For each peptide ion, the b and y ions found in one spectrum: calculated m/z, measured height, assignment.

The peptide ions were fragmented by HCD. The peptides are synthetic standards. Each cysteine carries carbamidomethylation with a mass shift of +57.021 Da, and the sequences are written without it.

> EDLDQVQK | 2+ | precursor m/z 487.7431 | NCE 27
147.113=51 (y1)
245.077=31 (b2)
275.171=36 (y2)
358.161=2 (b3)
365.708=19 (y6++)
374.240=39 (y3)
423.222=1 (y7++)
473.188=2 (b4)
502.298=37 (y4)
617.325=100 (y5)
700.315=2 (b6)
730.409=48 (y6)
845.436=14 (y7)

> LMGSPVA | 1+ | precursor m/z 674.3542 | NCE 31
189.123=3 (y2)
245.132=7 (b2)
286.176=100 (y3)
302.153=3 (b3)
373.208=5 (y4)
389.185=10 (b4)
430.230=9 (y5)
486.238=6 (b5)
561.270=3 (y6)
585.307=21 (b6)

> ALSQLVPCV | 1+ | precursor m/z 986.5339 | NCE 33
185.128=20 (b2)
272.160=7 (b3)
278.117=37 (y2)
375.170=100 (y3)
400.219=42 (b4)
474.238=9 (y4)
513.303=41 (b5)
612.372=6 (b6)

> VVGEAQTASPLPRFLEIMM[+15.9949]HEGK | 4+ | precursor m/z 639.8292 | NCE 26
147.113=7 (y1)
199.144=85 (b2)
204.134=5 (y2)
256.166=12 (b3)
385.208=9 (b4)
431.202=7 (y7++)
571.965=13 (y14+++)
584.304=9 (b6)
600.976=14 (y15+++)
624.655=10 (y16+++)
658.338=10 (y17+++)
685.352=14 (b7)
701.024=6 (y18+++)
724.703=20 (y19+++)
752.376=29 (y12++)
756.389=12 (b8)
767.717=5 (y20+++)
783.936=12 (b15++)
786.724=69 (y21+++)
808.918=6 (y13++)
819.747=18 (y22+++)
848.457=10 (b16++)
857.444=100 (y14++)
900.960=92 (y15++)
936.479=68 (y16++)
987.003=85 (y17++)
1051.032=12 (y18++)
1086.551=9 (y19++)

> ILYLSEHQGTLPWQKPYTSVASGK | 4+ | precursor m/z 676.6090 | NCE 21
147.113=1 (y1)
227.175=28 (b2)
390.239=4 (b3)
455.237=1 (y9++)
483.589=4 (y13+++)
503.323=1 (b4)
571.796=2 (b10++)
628.338=1 (b11++)
662.346=1 (y18+++)
676.864=92 (b12++)
705.360=1 (y19+++)
724.880=11 (y13++)
734.371=9 (y20+++)
772.066=14 (y21+++)
781.411=1 (b20+++)
781.422=1 (y14++)
812.415=1 (y8)
826.420=100 (y22+++)
860.457=2 (y16++)
864.115=14 (y23+++)
909.468=3 (y9)
924.486=1 (y17++)
1142.584=1 (b10)
1255.668=1 (b11)

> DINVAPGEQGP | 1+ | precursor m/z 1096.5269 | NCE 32
116.071=2 (y1)
173.092=3 (y2)
229.118=3 (b2)
301.151=11 (y3)
343.161=21 (b3)
430.193=1 (y4)
442.230=14 (b4)
487.215=4 (y5)
513.267=5 (b5)
584.267=100 (y6)
610.320=1 (b6)
655.305=16 (y7)
796.384=1 (b8)
924.442=1 (b9)

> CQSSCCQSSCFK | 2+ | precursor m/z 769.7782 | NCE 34
147.113=12 (y1)
289.096=57 (b2)
294.181=16 (y2)
376.129=28 (b3)
454.212=22 (y3)
541.244=33 (y4)
628.276=49 (y5)
756.334=26 (y6)
916.365=58 (y7)
1076.396=40 (y8)
1163.428=46 (y9)
1250.460=100 (y10)

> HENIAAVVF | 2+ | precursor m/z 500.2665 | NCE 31
166.086=45 (y1)
265.155=20 (y2)
267.109=8 (b2)
283.140=10 (b5++)
318.659=8 (b6++)
381.152=7 (b3)
494.236=18 (b4)
565.273=23 (b5)
636.310=100 (b6)
735.378=66 (b7)
834.447=6 (b8)

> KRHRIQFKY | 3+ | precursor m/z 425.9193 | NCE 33
182.081=43 (y1)
285.203=5 (b2)
289.685=4 (b4++)
293.155=2 (y4++)
310.176=2 (y2)
346.227=4 (b5++)
410.257=20 (b6++)
483.791=26 (b7++)
496.277=2 (y7++)
547.838=100 (b8++)
585.303=1 (y4)

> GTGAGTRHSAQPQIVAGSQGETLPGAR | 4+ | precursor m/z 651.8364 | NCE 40
159.076=13 (b2)
175.119=43 (y1)
200.619=13 (y4++)
216.098=13 (b3)
257.161=4 (y5++)
303.178=14 (y3)
400.230=100 (y4)
448.720=6 (b10++)
512.750=37 (b11++)
513.314=13 (y5)
561.276=14 (b12++)
601.305=5 (b7)
614.362=40 (y6)
625.305=74 (b13++)
681.847=34 (b14++)
731.381=24 (b15++)
738.364=9 (b8)
743.405=11 (y7)
766.900=6 (b16++)
800.426=40 (y8)
896.433=11 (b10)
1024.492=38 (b11)

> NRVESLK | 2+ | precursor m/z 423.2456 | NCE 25
147.113=65 (y1)
260.197=8 (y2)
271.151=4 (b2)
293.651=2 (b5++)
347.229=18 (y3)
370.220=2 (b3)
476.271=3 (y4)
499.262=26 (b4)
575.340=6 (y5)
586.294=47 (b5)
699.378=100 (b6)